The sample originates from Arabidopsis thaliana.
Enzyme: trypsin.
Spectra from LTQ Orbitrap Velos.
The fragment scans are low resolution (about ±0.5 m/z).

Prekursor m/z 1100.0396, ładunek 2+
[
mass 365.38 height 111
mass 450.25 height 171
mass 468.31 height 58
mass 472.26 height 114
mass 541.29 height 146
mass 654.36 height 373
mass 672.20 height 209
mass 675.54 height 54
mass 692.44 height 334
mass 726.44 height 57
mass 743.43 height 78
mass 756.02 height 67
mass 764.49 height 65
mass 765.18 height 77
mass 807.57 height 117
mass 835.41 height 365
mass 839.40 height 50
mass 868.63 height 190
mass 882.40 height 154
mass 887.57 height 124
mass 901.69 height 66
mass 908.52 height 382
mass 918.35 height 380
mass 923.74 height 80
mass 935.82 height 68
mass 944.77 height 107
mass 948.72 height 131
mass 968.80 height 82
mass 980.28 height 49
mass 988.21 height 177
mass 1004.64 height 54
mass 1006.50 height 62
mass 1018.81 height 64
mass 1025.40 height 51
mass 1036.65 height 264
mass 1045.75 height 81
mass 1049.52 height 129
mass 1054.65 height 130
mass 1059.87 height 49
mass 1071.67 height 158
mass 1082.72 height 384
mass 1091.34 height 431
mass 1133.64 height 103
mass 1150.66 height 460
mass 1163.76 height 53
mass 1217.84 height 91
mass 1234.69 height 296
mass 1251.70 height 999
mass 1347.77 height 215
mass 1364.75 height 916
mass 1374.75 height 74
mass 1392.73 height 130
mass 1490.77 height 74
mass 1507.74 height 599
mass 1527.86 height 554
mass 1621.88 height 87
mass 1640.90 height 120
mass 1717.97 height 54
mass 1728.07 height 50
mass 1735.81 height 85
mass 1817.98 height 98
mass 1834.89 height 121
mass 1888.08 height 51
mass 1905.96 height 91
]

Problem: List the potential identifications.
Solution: [Gln->pyro-Glu]-QISC[Carbamidomethyl]SLYLTNKTDNNVAFK (confident, 99%)

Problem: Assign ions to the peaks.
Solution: 365.38 = y3+ +AFK, 692.44 = y6+ +NNV, 807.57 = y7+ +D, 908.52 = y8+ +T, 1036.65 = y9+ +K, 1150.66 = y10+ +N, 1251.70 = y11+ +T, 1364.75 = y12+ +L, 1527.86 = y13+ +Y, 764.49 = y13++, 1640.90 = y14+ +L, 1728.07 = y15+ +S, 944.77 = y16++ +C[Carbamidomethyl], 988.21 = y17++ +S, 472.26 = b4+, 672.20 = b6+ +SL, 835.41 = b7+ +Y, 1049.52 = b9+ +LT, 1163.76 = b10+ +N, 1392.73 = b12+ +KT, 1507.74 = b13+ +D, 1621.88 = b14+ +N, 1735.81 = b15+ +N, 868.63 = b15++, 1834.89 = b16+ +V, 1905.96 = b17+ +A, 675.54 = y6-NH3+, 1133.64 = y10-NH3+, 1234.69 = y11-NH3+, 1347.77 = y12-NH3+, 541.29 = b5-H2O+, 654.36 = b6-H2O+, 1374.75 = b12-H2O+, 1490.77 = b13-NH3+, 1717.97 = b15-H2O+, 1817.98 = b16-NH3+, 1091.34 = prec-H2O++